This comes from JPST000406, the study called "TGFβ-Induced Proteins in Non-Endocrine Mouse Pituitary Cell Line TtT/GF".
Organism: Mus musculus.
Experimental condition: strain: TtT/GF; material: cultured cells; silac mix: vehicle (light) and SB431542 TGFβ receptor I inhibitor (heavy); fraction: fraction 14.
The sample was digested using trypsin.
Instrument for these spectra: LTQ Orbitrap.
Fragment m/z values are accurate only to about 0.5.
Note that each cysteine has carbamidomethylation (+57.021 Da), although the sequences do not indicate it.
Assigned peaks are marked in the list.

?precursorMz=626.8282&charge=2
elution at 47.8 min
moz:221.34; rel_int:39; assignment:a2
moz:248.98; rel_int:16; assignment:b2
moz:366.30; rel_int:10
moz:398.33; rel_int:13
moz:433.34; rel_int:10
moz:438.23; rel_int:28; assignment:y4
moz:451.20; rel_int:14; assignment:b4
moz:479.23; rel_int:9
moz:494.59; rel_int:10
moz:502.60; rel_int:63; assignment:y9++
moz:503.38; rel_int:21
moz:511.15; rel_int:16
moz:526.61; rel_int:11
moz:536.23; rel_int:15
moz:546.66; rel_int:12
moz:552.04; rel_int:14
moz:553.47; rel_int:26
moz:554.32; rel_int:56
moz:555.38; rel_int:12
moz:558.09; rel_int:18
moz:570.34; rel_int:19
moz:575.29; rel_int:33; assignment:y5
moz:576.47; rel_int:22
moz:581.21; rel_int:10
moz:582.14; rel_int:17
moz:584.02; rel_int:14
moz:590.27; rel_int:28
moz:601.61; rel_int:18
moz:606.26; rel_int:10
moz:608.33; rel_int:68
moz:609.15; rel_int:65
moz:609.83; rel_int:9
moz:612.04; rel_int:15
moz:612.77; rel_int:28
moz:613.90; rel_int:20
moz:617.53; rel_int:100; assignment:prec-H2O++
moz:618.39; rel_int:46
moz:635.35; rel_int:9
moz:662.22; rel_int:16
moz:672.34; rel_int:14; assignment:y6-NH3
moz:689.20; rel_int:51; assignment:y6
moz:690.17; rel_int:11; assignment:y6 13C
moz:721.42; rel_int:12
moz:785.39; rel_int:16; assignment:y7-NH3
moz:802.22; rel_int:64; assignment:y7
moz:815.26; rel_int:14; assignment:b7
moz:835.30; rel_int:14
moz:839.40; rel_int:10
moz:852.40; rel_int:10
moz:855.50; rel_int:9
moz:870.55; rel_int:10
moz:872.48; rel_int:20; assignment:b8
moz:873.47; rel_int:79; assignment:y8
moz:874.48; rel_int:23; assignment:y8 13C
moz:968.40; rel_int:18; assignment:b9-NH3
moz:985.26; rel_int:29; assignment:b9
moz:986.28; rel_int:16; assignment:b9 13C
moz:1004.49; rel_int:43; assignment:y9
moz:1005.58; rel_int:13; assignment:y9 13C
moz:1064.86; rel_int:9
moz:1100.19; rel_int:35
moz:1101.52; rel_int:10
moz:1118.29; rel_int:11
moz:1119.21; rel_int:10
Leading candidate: TFMALNHGLDK[+6.0201] - 99%
Bonds covered: 8 of 10 | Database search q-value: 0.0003 | Protein match: Stromal interaction molecule 1 (Stim1, P70302) | Organism: Mus musculus | Observed mass: 1251.642 Da | Order not shown by the fragments: T1-F2, D10-K11